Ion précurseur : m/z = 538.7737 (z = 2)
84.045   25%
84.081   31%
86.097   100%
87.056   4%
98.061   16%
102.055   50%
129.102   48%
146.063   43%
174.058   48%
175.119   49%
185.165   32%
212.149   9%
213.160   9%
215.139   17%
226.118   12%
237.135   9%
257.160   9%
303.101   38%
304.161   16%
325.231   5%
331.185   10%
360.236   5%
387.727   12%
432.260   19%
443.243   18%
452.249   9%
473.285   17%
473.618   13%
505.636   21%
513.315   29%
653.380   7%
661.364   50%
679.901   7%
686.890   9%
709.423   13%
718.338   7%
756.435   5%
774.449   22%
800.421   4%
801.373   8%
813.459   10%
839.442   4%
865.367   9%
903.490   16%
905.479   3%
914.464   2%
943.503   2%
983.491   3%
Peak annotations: y1 +R 175.12 | y2 +E 304.16 | y3 +K 432.26 | y5 +TQ 661.36 | y5++ 331.19 | y6 +L 774.45 | y6++ 387.73 | y7 +E 903.49 | y7++ 452.25 | b1 +[Acetyl]-M 174.06 | b2 +E 303.10 | y6-H2O 756.44 | y7-H2O++ 443.24 | a1 146.06 | int. LT 215.14 | int. QK 257.16 | immonium E-H2O 84.05 | immonium K-NH3 84.08 | immonium L/I 86.10 | immonium E 102.06
Peptide call: [Acetyl]-MELTQKER
Assignment confidence: 0.99
Mods: acetylation on the N-terminus
Molecular formula: C44H77N13O16S
Calculated monoisotopic mass: 1075.5332 Da
Error: -0.3 ppm
Precursor neutral mass: 1075.533 Da
Residues whose order the peaks leave open: T4-Q5

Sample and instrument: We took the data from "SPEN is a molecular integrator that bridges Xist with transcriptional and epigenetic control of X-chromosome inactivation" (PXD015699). Species of origin: Mus musculus. Recorded for this sample: material: nuclear extract; extract: GFP-trap immunoprecipitate. The protease used was trypsin. Fragmentation: HCD; instrument: Q Exactive HF-X.